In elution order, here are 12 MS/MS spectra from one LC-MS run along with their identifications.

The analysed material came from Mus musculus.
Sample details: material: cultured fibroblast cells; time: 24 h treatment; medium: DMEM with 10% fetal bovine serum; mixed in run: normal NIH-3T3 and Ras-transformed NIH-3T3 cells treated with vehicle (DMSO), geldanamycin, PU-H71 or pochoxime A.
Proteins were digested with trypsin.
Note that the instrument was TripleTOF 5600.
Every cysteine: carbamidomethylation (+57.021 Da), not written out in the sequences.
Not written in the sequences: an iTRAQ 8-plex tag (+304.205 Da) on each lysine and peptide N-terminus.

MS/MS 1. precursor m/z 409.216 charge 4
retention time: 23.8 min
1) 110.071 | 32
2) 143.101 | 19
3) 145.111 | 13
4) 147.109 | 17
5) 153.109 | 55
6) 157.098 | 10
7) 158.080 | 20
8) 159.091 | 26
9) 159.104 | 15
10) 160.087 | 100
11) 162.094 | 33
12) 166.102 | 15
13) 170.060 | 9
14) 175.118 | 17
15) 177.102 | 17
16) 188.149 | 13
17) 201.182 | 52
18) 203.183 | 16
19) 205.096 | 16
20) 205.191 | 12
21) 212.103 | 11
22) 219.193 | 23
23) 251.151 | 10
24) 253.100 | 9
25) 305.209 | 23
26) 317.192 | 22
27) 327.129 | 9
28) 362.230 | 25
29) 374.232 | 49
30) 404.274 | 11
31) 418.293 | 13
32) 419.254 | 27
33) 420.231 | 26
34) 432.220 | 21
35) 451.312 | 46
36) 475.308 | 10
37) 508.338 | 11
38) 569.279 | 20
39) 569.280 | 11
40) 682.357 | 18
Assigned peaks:
y1 +R 175.12
y3 +AA 317.19
y4 +D 432.22
y5 +H 569.28
y6 +I 682.36
immonium H 110.07
intact tag 305.21
Possible identities:
#1 DGTGFAVIHDAAR - 0.90

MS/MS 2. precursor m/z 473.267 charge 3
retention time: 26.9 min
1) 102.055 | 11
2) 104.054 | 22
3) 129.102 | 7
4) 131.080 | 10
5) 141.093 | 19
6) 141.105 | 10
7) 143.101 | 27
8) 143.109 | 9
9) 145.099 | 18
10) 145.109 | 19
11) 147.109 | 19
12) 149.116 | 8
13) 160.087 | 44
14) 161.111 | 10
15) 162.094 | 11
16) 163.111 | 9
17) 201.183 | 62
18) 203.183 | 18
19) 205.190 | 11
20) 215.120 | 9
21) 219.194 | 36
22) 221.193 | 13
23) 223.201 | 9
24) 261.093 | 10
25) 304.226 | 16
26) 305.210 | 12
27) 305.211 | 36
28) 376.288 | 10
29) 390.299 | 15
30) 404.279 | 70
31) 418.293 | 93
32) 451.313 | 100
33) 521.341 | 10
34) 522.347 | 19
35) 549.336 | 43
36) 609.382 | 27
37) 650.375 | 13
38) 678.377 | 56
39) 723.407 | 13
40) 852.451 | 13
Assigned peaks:
y1 +K 451.31
y2 +A 522.35
y3 +S 609.38
b1 +I 418.29
b2 +M 549.34
b3 +E 678.38
y4-NH3 723.41
y5-NH3 852.45
a1 390.30
a2 521.34
a3 650.38
immonium E 102.06
immonium M 104.05
intact tag 305.21
Possible identities:
#1 IMEMSAK - 0.99

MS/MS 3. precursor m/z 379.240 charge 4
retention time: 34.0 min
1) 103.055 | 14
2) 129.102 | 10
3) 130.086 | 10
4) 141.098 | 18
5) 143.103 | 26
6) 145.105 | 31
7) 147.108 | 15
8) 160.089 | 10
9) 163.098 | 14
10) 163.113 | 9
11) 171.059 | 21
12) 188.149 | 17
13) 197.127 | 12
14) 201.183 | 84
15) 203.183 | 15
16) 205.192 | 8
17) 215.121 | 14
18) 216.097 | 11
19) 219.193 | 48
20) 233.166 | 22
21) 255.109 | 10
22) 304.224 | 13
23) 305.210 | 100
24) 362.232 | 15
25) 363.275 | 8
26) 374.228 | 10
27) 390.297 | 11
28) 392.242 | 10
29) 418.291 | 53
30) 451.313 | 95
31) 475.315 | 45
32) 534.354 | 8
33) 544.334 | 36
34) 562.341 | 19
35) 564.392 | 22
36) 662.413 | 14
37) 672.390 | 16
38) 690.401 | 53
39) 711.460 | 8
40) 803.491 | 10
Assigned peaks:
y1 +K 451.31
y2 +I 564.39
y3 +F 711.46
b1 +L 418.29
b2 +G 475.32
b3 +S 562.34
b4 +Q 690.40
b5 +I 803.49
b3-H2O 544.33
b4-H2O 672.39
a1 390.30
a3 534.35
intact tag 305.21
Possible identities:
#1 LGSQIFIK - 0.99

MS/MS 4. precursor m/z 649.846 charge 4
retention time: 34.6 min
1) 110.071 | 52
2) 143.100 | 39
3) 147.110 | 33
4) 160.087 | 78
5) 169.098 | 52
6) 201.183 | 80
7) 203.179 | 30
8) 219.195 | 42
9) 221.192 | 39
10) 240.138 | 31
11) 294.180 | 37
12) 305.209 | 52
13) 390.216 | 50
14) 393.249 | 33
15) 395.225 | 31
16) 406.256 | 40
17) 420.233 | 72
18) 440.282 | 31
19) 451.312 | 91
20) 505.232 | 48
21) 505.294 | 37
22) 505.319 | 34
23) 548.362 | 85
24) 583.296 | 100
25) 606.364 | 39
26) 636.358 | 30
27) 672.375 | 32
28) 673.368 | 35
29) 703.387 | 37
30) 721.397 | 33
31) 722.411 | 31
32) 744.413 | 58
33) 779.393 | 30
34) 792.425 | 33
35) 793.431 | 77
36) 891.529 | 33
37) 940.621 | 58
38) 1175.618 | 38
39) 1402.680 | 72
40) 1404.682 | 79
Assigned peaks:
y1 +K 451.31
b1 +D 420.23
b2 +Y 583.30
b4 +PL 793.43
b8 1175.62
immonium H 110.07
intact tag 305.21
Possible identities:
#1 DYPLPDVAHVTM(+15.99)LSASQK - 0.90

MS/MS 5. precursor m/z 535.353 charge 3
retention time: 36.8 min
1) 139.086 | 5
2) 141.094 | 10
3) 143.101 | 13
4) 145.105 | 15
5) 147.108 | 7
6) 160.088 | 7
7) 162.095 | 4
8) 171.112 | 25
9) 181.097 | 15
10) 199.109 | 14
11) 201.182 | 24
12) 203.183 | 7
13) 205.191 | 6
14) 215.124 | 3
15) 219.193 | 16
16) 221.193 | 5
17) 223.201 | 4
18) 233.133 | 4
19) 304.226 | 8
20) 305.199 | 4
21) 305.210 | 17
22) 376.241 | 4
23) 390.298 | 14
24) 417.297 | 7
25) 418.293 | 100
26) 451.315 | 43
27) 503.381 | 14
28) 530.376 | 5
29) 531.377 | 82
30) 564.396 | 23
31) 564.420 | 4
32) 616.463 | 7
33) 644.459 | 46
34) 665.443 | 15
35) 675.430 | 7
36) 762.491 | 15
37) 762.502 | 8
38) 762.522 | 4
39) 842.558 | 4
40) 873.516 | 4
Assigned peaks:
y1 +K 451.32
y2 +I 564.40
y3 +T 665.44
y4 +P 762.50
b1 +L 418.29
b2 +L 531.38
b3 +L 644.46
b5 +PT 842.56
a1 390.30
a2 503.38
a3 616.46
intact tag 305.21
Possible identities:
#1 LLLPTPTIK - 0.99

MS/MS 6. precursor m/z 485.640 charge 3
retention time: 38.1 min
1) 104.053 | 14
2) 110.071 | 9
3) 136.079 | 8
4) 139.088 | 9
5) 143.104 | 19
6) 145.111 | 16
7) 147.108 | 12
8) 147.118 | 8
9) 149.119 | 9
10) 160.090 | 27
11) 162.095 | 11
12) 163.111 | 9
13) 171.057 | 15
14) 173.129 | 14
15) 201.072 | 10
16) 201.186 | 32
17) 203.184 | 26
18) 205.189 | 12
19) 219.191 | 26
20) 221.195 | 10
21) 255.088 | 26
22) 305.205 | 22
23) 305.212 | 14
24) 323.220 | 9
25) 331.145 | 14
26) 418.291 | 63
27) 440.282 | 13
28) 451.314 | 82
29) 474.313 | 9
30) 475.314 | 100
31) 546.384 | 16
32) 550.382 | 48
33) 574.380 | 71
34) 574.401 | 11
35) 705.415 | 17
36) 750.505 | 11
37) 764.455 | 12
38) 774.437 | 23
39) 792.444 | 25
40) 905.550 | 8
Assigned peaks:
y1 +K 451.31
y2 +V 550.38
y4 +SL 750.51
b1 +I 418.29
b2 +G 475.31
b3 +V 574.38
b4 +M 705.42
b5 +S 792.44
b6 +L 905.55
b5-H2O 774.44
a3 546.38
a5 764.46
immonium M 104.05
intact tag 305.21
Possible identities:
#1 IGVMSLVK - 0.99

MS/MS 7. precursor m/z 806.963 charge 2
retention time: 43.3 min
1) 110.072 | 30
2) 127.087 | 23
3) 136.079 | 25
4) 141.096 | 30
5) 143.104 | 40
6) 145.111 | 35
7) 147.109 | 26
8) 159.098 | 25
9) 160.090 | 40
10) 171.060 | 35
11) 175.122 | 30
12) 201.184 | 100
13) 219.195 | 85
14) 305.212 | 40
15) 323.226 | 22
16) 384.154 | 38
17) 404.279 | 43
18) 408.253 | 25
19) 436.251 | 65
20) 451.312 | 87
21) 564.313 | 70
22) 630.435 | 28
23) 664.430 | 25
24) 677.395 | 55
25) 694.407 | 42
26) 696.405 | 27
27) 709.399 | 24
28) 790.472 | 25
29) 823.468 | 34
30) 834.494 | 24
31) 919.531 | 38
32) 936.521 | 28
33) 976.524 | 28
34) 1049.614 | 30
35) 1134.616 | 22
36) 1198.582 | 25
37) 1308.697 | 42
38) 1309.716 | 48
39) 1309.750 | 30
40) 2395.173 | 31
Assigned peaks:
y1 +K 451.31
y3 +GW 694.41
y4 +E 823.47
y5 +L 936.52
y6 +I 1049.61
b1 +M 436.25
b2 +Q 564.31
b3 +I 677.40
b4 +L 790.47
b5 +E 919.53
b6 +G 976.52
a1 408.25
intact tag 305.21
Possible identities:
#1 MQILEGWK - 0.99

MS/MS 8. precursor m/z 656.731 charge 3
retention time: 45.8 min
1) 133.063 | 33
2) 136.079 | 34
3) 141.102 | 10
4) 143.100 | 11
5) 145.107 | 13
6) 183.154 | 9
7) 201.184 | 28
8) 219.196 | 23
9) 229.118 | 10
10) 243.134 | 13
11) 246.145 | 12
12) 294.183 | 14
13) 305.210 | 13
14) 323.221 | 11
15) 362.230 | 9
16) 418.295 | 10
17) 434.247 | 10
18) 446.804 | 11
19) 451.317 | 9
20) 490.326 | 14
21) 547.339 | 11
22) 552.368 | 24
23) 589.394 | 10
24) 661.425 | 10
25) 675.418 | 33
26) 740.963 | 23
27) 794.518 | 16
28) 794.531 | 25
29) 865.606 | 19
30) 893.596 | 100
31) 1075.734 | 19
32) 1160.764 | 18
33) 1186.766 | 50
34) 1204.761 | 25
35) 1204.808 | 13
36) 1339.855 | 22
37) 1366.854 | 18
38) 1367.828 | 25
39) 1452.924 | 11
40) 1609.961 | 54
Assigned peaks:
y1 +N 133.06
y2 +L 246.15
b1 +G 362.23
b2 +K 794.53
b3 +V 893.60
b5++ +PI 552.37
b6 +T 1204.76
b7 +Y 1367.83
b8++ +L 740.96
b9 +E 1609.96
y2-NH3 229.12
b6-H2O 1186.77
b7-H2O++ 675.42
a3 865.61
int(LE) 243.13
intact tag 305.21
Possible identities:
#1 GKVPITYLELLN - 0.99

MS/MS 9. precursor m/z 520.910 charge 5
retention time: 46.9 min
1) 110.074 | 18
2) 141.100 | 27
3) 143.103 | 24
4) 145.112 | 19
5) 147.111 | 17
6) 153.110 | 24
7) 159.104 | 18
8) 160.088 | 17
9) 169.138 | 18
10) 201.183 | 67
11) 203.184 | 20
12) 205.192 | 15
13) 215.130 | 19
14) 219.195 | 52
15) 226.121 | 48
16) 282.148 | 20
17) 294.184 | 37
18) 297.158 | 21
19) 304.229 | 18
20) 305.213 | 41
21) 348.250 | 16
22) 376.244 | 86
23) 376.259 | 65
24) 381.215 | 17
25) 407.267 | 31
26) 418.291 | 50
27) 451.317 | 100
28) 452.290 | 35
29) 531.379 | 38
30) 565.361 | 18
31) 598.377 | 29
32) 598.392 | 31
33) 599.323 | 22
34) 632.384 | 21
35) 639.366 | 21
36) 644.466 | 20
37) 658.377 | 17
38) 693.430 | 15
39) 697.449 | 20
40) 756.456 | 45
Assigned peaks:
y1 +K 451.32
y2 +F 598.39
y3 +V 697.45
b1 +A 376.24
b5 756.46
b4-H2O 639.37
a1 348.25
int(PQA) 297.16
int(PPSV) 381.22
int(PPVL) 407.27
intact tag 305.21
Possible identities:
#1 APPSVFAQVPQAPPVLVFK - 0.90

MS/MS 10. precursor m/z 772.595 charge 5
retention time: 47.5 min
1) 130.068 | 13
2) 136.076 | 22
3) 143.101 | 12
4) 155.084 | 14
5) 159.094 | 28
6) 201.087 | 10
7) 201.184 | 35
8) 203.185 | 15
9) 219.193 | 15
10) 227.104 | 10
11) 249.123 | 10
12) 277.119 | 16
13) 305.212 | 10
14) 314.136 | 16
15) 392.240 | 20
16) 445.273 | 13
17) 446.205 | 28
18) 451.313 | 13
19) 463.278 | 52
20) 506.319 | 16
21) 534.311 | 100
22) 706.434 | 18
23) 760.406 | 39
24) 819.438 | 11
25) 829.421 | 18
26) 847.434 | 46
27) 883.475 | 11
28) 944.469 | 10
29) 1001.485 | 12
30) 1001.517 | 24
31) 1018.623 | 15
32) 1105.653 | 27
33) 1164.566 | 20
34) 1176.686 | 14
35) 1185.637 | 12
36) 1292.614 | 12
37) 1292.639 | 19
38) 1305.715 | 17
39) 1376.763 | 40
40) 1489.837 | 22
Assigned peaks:
y1 +K 451.31
y4 +PGT 706.43
y7 +GVR 1018.62
y8 +S 1105.65
y9 +A 1176.69
y10 +E 1305.72
y11 +A 1376.76
y12 +I 1489.84
y14++ +FE 883.48
b1 +S 392.24
b2 +A 463.28
b3 +A 534.31
b5 +PE 760.41
b6 +S 847.43
b8 +PG 1001.52
b9 +Y 1164.57
b10 +Q 1292.64
b2-H2O 445.27
b6-H2O 829.42
a3 506.32
a6 819.44
int(AE) 201.09
immonium Y 136.08
immonium W 159.09
intact tag 305.21
Possible identities:
#1 SAAPESPGYQWLSDGSGVFEIAEASGVRPGTK - 0.99

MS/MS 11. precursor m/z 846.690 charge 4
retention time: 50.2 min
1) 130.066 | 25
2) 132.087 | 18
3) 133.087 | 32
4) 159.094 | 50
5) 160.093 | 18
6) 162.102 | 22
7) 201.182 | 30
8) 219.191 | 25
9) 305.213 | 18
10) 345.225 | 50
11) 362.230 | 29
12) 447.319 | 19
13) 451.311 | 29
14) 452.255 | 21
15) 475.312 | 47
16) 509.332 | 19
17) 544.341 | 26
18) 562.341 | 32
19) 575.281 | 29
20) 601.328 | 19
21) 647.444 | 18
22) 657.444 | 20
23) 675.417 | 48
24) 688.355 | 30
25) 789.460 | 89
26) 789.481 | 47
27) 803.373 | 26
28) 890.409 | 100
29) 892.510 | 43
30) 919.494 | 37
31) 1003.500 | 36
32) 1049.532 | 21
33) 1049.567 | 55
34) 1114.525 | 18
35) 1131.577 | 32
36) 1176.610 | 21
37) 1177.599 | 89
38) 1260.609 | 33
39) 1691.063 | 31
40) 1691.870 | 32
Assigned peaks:
y3 +AVR 345.23
y5 +DD 575.28
y6 +I 688.36
y8 +SD 890.41
y9 +I 1003.50
y10 +Q 1131.58
y11 +E 1260.61
b1 +G 362.23
b2 +I 475.31
b3 +S 562.34
b5 +LN 789.48
b7 +ME 1049.57
b8 +Q 1177.60
b12 1691.87
y10-NH3 1114.53
b3-H2O 544.34
a2 447.32
immonium W 159.09
intact tag 305.21
Possible identities:
#1 GISLNMEQWSQLKEQISDIDDAVR - 0.99

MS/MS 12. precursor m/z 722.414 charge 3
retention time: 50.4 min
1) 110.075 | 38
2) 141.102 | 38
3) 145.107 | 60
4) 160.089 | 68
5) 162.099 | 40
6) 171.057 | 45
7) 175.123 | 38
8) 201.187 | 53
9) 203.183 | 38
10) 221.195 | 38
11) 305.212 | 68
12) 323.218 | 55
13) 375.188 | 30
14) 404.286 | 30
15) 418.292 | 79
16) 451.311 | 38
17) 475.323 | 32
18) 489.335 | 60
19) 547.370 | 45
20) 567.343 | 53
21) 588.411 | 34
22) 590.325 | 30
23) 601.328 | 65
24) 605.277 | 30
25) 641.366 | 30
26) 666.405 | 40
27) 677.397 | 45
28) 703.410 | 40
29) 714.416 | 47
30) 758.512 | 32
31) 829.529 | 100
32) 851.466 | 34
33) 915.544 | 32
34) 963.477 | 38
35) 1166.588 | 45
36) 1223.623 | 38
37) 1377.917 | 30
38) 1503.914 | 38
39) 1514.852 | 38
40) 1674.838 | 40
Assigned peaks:
y5 601.33
y6 +L 714.42
y7 +H 851.47
y10 +PMS 1166.59
y11 +G 1223.62
b1 +L 418.29
b2 +A 489.34
b3 +V 588.41
b5 +VA 758.51
b6 +A 829.53
intact tag 305.21
Possible identities:
#1 LAVVAALGPMSHLLPSER - 0.99